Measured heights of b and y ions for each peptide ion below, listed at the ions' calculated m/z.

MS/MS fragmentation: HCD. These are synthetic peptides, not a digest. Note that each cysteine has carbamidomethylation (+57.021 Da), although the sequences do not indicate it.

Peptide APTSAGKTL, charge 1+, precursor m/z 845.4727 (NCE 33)
169.0972[1600] = b2
233.1496[600] = y2
270.1448[1600] = b3
357.1768[3300] = b4
361.2445[2199] = y3
418.2660[3999] = y4
428.2140[3798] = b5
485.2354[3300] = b6
489.3031[1800] = y5
576.3351[2300] = y6
613.3304[9999] = b7
677.3828[800] = y7
714.3781[5000] = b8
774.4356[2099] = y8

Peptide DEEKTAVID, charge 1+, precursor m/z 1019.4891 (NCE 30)
245.0768[4599] = b2
374.1194[5898] = b3
502.2144[4799] = b4
603.2620[7099] = b5
646.3770[2099] = y6
674.2991[9999] = b6
773.3676[7997] = b7
886.4517[3798] = b8

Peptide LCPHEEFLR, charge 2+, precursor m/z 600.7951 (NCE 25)
175.1190[200] = y1
274.1220[2800] = b2
415.7114[1200] = y6++
435.2714[100] = y3
464.2378[9999] = y7++
508.2337[100] = b4
544.2531[1400] = y8++
564.3140[300] = y4
693.3566[800] = y5
830.4155[400] = y6
927.4683[6498] = y7

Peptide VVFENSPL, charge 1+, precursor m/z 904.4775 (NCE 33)
199.1441[5000] = b2
229.1547[9999] = y2
316.1867[1800] = y3
346.2125[2600] = b3
475.2551[2199] = b4
589.2980[1300] = b5
676.3301[2099] = b6
706.3406[600] = y6

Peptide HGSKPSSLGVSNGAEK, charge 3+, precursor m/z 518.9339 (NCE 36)
147.1128[1800] = y1
195.0876[2600] = b2
254.1373[300] = b5++
276.1554[1600] = y2
282.1197[1300] = b3
297.6534[600] = b6++
341.1694[600] = b7++
347.1925[800] = y3
397.7114[500] = b8++
404.2140[1999] = y4
410.2146[1999] = b4
426.2221[800] = b9++
475.7563[700] = b10++
518.2569[1600] = y5
519.2723[3401] = b11++
573.2935[300] = y12++
576.2938[1100] = b12++
594.2994[600] = b6
604.8046[600] = b13++
605.2889[7499] = y6
640.3231[200] = b14++
681.3315[700] = b7
704.3574[1800] = y7
704.8444[200] = b15++
709.3677[600] = y15++
761.3788[9999] = y8
851.4370[700] = b9
874.4629[1500] = y9
950.5054[200] = b10
961.4949[1000] = y10
1048.5270[500] = y11
1145.5797[1200] = y12

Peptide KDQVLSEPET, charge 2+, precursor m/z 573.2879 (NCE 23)
120.0655[2400] = y1
244.1292[200] = b2
249.1081[300] = y2
346.1609[9999] = y3
372.1878[300] = b3
400.7111[200] = b7++
449.2375[600] = b8++
471.2562[1600] = b4
475.2035[700] = y4
513.7587[700] = b9++
562.2355[800] = y5
584.3402[3601] = b5
671.3723[1300] = b6
675.3196[700] = y6
774.3880[100] = y7
800.4149[7201] = b7
897.4677[200] = b8
1026.5103[2300] = b9